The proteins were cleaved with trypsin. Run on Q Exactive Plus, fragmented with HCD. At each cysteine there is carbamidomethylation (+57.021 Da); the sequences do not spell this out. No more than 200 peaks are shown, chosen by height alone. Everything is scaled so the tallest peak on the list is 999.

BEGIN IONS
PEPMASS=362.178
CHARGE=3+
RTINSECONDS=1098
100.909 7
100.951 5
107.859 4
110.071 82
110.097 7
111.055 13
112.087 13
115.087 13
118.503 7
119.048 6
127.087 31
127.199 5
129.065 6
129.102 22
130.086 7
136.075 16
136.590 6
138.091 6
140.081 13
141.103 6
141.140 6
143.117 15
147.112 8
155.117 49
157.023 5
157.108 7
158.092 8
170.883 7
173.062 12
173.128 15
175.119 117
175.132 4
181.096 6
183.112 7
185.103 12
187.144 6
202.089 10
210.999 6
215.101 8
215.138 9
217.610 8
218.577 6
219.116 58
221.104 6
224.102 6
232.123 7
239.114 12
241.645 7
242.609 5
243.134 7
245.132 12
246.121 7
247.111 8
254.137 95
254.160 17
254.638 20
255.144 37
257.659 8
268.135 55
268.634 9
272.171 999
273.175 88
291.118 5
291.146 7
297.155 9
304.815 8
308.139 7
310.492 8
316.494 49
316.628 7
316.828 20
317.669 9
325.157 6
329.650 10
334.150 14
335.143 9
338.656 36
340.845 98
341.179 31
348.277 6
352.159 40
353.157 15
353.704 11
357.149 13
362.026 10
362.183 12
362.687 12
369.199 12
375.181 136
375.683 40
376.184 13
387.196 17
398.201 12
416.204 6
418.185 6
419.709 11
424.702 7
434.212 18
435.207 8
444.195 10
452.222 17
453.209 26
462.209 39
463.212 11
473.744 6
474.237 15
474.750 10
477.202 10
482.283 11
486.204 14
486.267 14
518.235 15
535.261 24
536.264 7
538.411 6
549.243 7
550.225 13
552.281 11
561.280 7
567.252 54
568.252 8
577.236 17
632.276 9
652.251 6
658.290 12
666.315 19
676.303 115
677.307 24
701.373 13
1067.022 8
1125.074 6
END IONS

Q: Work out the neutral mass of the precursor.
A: First m/z − 1.00728, then × 3: 1083.512 Da.

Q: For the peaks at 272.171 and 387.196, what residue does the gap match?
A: They sit 115.025 apart, and that matches aspartate (D) (residue mass 115.027).

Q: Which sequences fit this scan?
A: M(ox)VNTHVDPR
Confidence: 0.99

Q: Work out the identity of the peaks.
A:
272.17,y2
175.12,y1
340.85,precursor-CH4SO^3+
273.18,y2 M+1
110.07,Imm-H
219.12,a2
352.16,int HVD
462.21,b4
255.14,y2-NH3
341.18,precursor-CH4SO^3+ M+1
453.21,int THVD
535.26,b5-CH4SO
452.22,int VNTH
387.20,y3
254.16,y2-H2O
353.16,int NTH
486.27,y4
112.09,Imm-R-NH3
398.20,b4-CH4SO
239.11,int TH
419.71,y7^2+
463.21,b4 M+1
444.20,b4-H2O
297.16,b3-CH4SO
335.14,int NTH-H2O
215.10,int VD
158.09,y1-NH3
247.11,b2
183.11,b2-CH4SO
536.26,b5-CH4SO M+1
157.11,y1-H2O
221.10,int TH-H2O
136.59,y2^2+

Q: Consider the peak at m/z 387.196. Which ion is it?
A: Assignment for m/z 387.196: y3, i.e. the last 3 residues (DPR), charge 1+.